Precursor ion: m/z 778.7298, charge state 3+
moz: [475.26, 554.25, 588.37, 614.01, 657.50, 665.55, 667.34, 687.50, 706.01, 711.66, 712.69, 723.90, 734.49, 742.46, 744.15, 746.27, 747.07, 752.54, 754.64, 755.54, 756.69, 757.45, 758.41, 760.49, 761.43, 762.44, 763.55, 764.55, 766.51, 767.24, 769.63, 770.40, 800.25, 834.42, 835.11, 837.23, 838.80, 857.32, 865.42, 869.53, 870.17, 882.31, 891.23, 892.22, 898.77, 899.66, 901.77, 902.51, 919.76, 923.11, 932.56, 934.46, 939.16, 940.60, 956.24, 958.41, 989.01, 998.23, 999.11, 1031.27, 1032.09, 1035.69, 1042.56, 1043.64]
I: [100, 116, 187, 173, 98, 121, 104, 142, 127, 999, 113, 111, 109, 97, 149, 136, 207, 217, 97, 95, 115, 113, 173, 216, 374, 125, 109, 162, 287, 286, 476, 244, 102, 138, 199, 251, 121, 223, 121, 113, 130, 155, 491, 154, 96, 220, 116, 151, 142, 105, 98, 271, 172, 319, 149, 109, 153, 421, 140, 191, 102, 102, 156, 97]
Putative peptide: SDHDVILLQFTYGTRPQESK
Assignment confidence: 0.90
Chemical formula: C103H160N28O34
Monoisotopic mass: 2333.1652 Da
Error: +1.0 ppm
Bond coverage: 8 of 19
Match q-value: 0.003
Taxon: Magallana gigas
Order not fixed by the main ion series: S1-D2, L7-Q9, F10-Y12, G13-R15, P16-K20
Interpreted peaks:
554.25 → b5
588.37 → y5
657.50 → y11++
667.34 → b6
711.66 → y18+++
834.42 → y14++
891.23 → y15++
902.51 → y8
940.60 → y16++
998.23 → y17++

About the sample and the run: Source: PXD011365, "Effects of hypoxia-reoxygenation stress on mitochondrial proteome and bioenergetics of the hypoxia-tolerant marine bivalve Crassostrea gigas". The sample was prepared from Magallana gigas. The sample: material: gill mitochondria; extract: phosphoprotein-enriched mitochondrial proteins. Proteins were cut into peptides with trypsin. Fragment m/z values are accurate only to about 0.5.